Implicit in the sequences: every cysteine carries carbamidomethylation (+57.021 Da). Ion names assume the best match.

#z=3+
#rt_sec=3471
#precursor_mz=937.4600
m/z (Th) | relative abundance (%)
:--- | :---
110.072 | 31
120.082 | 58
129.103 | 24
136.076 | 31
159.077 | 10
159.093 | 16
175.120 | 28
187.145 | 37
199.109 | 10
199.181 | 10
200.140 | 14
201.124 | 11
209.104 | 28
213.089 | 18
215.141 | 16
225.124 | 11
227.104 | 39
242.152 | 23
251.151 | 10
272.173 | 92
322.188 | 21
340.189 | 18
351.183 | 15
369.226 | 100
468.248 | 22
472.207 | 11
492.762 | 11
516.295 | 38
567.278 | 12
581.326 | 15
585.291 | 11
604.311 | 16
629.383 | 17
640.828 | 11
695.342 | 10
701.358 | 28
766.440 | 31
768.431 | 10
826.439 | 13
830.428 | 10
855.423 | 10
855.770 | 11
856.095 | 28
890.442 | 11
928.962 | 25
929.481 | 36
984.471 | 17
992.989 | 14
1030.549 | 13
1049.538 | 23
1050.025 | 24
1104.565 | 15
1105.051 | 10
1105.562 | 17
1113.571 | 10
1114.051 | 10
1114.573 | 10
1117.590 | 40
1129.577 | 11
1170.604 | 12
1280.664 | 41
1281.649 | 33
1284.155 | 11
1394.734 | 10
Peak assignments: [(175.120, "y1"), (272.173, "y2"), (369.226, "y3"), (516.295, "y4"), (629.383, "y5"), (766.440, "y6"), (1030.549, "y8"), (1117.590, "y9"), (1280.664, "y10"), (640.828, "y10(2+)"), (855.423, "y14(2+)"), (928.962, "y15(2+)"), (992.989, "y16(2+)"), (1049.538, "y17(2+)"), (1113.571, "y18(2+)"), (855.770, "y21(3+)"), (159.077, "b2"), (472.207, "b5"), (585.291, "b6"), (826.439, "b8"), (984.471, "y16-NH3(2+)"), (1104.565, "y18-H2O(2+)"), (1105.051, "y18-NH3(2+)"), (567.278, "b6-H2O"), (695.342, "b7-H2O"), (199.109, "internal PE-CO"), (227.104, "internal PE"), (242.152, "internal LQ"), (251.151, "internal HL"), (340.189, "internal PEL"), (468.248, "internal PELQ"), (110.072, "imm. H"), (120.082, "imm. F"), (136.076, "imm. Y"), (1105.562, "y18-NH3(2+) M+1")]
Suggested sequence: TGSPELQLQFSNDIYSTYHLFPPR
Conf.: 99%
Mass error: -4.6 ppm
Backbone bonds with an ion: 17 of 23
From protein: m7GpppX diphosphatase (DCPS, Q96C86)
Precursor neutral mass: 2809.358 Da
Residues the ladder does not order: T1-G2, P4-E5, S11-I14, T17-Y18

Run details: organism=Homo sapiens. Precursor fragmentation: HCD.